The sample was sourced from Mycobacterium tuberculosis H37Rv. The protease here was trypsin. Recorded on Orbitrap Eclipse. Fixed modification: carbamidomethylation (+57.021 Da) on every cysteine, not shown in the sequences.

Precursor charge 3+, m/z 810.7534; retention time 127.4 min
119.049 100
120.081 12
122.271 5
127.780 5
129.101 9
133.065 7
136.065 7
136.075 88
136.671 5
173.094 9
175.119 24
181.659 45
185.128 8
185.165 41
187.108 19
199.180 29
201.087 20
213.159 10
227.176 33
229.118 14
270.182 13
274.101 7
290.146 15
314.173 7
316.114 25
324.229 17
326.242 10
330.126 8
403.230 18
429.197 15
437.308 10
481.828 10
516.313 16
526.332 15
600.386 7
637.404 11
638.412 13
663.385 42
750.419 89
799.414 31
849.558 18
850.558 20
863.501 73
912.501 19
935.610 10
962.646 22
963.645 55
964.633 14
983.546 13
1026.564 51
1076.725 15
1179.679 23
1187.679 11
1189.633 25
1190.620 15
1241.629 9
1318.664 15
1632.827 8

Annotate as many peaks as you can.
120.081: Imm-F; 136.075: Imm-Y; 173.094: int AE-CO; 175.119: y(1); 185.128: int IA; 185.165: int LV-CO; 199.180: a(2); 201.087: int AE; 213.159: int LV; 227.176: b(2); 229.118: int DI; 290.146: y(2); 314.173: int IAE; 326.242: b(3); 403.230: y(3); 429.197: int DIAE; 516.313: y(4); 526.332: b(5); 663.385: y(5); 750.419: y(6); 799.414: b(8); 863.501: y(7); 912.501: b(9); 983.546: b(10); 1026.564: y(8); 1189.633: y(9); 1241.629: b(12); 1318.664: y(10)

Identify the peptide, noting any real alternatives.
1. LLVAEASDIAEEYYLSFLLDR 0.99

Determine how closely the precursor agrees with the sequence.
Expected m/z 810.7528; deviation +0.7 ppm.

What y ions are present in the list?
y1, y2, y3, y4, y5, y6, y7, y8, y9 and y10.

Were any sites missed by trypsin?
There are none.